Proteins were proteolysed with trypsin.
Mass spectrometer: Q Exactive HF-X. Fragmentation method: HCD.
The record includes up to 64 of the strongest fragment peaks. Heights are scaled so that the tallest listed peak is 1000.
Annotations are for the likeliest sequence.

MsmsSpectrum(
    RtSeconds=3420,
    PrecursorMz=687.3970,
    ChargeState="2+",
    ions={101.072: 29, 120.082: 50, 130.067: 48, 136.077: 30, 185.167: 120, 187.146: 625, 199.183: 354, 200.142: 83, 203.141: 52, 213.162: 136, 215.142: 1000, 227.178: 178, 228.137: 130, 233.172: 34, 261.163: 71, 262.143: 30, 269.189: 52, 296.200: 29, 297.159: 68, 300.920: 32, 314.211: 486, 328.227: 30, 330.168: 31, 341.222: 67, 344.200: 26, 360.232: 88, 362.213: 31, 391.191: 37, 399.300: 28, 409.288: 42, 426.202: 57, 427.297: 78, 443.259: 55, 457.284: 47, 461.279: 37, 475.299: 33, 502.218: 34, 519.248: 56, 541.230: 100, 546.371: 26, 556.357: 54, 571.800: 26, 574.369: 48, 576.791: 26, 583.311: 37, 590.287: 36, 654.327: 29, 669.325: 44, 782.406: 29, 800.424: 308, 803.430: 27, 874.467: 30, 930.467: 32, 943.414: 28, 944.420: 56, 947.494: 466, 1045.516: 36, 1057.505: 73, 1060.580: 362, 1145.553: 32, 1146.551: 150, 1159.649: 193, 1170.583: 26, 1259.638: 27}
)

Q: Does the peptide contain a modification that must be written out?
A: No, none.

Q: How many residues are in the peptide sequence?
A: 12 residues in total.

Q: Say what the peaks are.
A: y2 = 262.143, y3 = 391.191, y4 = 519.248, y5 = 590.287, y7 = 800.424, y8 = 947.494, y9 = 1060.580, y10 = 1159.649, b2 = 215.142, b3 = 314.211, b4 = 427.297, b5 = 574.369, y4-NH3 = 502.218, y6-H2O = 669.325, y8-NH3 = 930.467, b3-H2O = 296.200, b4-H2O = 409.288, b5-H2O = 556.357, a2 = 187.146, a4 = 399.300, a5 = 546.371, int(LV-CO) = 185.167, int(LV) = 213.162, int(LF) = 261.163, int(PAQ) = 297.159, int(VLF) = 360.232, int(PAQE) = 426.202, int(PAQED) = 541.230, Imm-Q = 101.072, Imm-F = 120.082

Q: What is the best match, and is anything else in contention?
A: TLVLFLPAQEDK, 99%
Probable co-eluting peptide: ILTDFQAHGWLA, 2+, precursor 686.36. Ions: y2 = 203.141, b2 = 227.178, b3 = 328.227, b4 = 443.259, y7 = 782.406, y10 = 1145.553